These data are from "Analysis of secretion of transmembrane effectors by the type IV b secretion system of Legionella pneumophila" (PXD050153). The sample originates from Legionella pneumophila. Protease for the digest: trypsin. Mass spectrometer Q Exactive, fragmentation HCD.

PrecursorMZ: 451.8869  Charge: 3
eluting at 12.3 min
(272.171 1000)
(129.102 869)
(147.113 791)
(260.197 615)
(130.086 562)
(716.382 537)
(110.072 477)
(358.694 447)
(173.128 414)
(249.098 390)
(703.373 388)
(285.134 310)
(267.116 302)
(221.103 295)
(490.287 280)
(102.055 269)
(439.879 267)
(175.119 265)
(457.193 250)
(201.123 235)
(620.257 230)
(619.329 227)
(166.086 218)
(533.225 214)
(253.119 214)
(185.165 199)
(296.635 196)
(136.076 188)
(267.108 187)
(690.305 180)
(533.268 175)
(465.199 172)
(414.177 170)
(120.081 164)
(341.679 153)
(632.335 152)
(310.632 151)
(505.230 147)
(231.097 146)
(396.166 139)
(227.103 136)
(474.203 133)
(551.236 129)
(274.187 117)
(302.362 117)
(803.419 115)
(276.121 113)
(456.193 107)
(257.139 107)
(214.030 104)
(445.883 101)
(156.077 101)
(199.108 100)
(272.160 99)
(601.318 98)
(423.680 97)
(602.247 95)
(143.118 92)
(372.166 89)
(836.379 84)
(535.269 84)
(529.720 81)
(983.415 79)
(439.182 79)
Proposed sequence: EHFHSPETEIK [99%]
Chemical formula: C60H88N16O20 | Calculated monoisotopic mass: 1352.6361 Da | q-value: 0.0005 | Protein's organism: Legionella pneumophila | Order taken from the database: E1-H2, T8-E9
Marked peaks: 129.102 (y1-H2O); 147.113 (y1); 260.197 (y2); 130.086 (y1-NH3); 716.382 (y6); 110.072 (imm H); 358.694 (y6++); 249.098 (b2-H2O); 285.134 (internal-HF); 267.116 (b4-H2O++); 490.287 (y4); 102.055 (a1); 457.193 (internal-PETE); 620.257 (b5-H2O); 619.329 (y5); 533.225 (b4-H2O); 267.108 (b2); 414.177 (b3); 120.081 (imm F); 310.632 (b5-H2O++); 231.097 (internal-ET); 396.166 (b3-H2O); 227.103 (internal-PE); 474.203 (b8-H2O++); 551.236 (b4); 803.419 (y7); 276.121 (b4++); 257.139 (internal-HF-CO); 445.883 (p-H2O+++); 199.108 (internal-PE-CO); 601.318 (y5-H2O); 423.680 (b7-H2O++); 372.166 (internal-FHS); 535.269 (y9-H2O++)